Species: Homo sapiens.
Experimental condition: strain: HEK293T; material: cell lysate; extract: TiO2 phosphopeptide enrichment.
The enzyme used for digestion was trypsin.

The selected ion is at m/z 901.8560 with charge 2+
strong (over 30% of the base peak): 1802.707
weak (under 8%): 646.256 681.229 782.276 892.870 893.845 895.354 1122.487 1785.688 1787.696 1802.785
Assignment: (pyro)-QMEDGHTLFDY(ph)EVR, probable, 90%
Explained intensity: 89%; Bond coverage: 4 of 13; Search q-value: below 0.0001; Organism: Homo sapiens; Observed mass: 1801.697 Da
Ion assignments:
1802.707 → precursor
681.229 → b6
782.276 → b7
646.256 → y4
895.354 → b8
1122.487 → y8